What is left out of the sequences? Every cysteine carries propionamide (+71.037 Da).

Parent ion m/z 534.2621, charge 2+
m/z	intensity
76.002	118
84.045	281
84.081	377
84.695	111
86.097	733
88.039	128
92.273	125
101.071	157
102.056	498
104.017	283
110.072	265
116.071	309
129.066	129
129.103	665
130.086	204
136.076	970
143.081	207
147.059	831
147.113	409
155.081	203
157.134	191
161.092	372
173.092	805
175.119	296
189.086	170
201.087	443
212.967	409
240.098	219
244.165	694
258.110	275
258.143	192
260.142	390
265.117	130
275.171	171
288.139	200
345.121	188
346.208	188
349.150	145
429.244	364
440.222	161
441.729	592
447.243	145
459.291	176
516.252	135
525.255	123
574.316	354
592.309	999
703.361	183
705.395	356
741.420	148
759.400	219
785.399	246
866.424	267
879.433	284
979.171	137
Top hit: STCIYGGAPK, probability 0.99
Elemental formula: C46H74N12O15S
Theoretical neutral mass: 1066.5117 Da
Share of listed intensity explained: 43%
Bond coverage: 6 of 9
Precursor neutral mass: 1066.510 Da
Marked peaks: y1+ = 147.113, y2+ = 244.165, y5+ = 429.244, y6+ = 592.309, y7+ = 705.395, y8+ = 879.433, y8++ = 440.222, b2+ = 189.086, y1-H2O+ = 129.103, y1-NH3+ = 130.086, y6-NH3++ = 288.139, b3-H2O+ = 345.121, a2+ = 161.092, prec-H2O++ = 525.255, internal-YGGA = 349.150, K-NH3 immonium = 84.081, L/I immonium = 86.097, Y immonium = 136.076

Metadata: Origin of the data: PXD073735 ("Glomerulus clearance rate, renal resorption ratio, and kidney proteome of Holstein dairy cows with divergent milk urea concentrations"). The sample was sourced from Bos taurus. Sample details: strain: German Holstein; material: kidney cortex and medulla; medium: total mixed ration, 15% crude protein. Proteolysis: trypsin. Acquisition instrument: Q Exactive HF.